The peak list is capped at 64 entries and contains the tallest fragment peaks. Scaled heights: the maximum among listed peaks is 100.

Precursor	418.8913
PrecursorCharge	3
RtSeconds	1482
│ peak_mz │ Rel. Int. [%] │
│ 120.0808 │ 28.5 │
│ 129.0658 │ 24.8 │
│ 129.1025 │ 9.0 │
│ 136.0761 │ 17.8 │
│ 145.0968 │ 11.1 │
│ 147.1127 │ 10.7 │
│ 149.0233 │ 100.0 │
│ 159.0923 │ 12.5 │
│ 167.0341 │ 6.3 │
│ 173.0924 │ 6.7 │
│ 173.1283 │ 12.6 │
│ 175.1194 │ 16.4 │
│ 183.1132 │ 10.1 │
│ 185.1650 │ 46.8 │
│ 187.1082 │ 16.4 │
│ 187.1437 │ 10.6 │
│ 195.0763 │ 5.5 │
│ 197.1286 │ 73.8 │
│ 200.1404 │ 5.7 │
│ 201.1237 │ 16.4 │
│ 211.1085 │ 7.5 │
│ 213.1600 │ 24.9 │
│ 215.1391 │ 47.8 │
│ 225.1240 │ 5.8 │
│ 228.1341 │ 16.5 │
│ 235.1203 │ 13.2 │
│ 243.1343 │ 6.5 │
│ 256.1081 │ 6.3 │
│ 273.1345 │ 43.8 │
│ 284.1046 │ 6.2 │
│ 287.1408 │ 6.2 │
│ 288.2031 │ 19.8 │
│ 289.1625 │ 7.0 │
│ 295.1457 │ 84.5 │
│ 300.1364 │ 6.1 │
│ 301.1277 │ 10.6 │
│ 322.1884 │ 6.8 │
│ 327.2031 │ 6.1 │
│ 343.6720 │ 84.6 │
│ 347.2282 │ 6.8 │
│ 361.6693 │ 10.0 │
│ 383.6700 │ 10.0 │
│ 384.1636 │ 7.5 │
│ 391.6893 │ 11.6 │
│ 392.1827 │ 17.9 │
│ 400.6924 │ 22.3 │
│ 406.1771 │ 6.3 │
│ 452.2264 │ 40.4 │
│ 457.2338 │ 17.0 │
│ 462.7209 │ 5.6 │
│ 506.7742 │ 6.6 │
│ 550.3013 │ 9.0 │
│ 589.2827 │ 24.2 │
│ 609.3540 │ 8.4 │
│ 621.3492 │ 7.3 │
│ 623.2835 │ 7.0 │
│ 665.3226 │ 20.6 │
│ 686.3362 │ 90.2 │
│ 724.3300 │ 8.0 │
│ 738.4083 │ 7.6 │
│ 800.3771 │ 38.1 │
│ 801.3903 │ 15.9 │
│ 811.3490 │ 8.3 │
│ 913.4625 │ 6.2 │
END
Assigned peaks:
mz,ion
136.08,immonium Y
175.12,y1
185.17,int. IV-CO
200.14,int. IN-CO
213.16,int. IV
215.14,a2
225.12,b2-H2O
228.13,int. IN
235.12,int. PH
243.13,b2
273.13,int. HY-CO
289.16,y2
295.15,y4²⁺
301.13,int. HY
327.20,int. VIN
343.67,y5²⁺
392.18,y6-NH3²⁺
400.69,y6²⁺
452.23,y3
457.23,y7²⁺
506.77,y8²⁺
589.28,y4
686.34,y5
800.38,y6
913.46,y7
Putative IDs:
  EIVINPHYNR (confidence 99%)
Elemental formula: C56H87N17O16
Calculated monoisotopic mass: 1253.6517 Da
Precursor error: +0.3 ppm
Matched intensity: 55%
Protein match: Enteropeptidase (TMPRSS15, P98073)
Organism: Homo sapiens
Precursor neutral mass: 1253.652 Da

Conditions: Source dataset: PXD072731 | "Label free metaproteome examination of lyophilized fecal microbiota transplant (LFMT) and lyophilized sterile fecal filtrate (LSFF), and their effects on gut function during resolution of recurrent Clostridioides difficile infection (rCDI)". The sample was sourced from Homo sapiens. The enzyme used for digestion was trypsin. The fragmentation method was HCD, and the measurements were made on Orbitrap Exploris 480.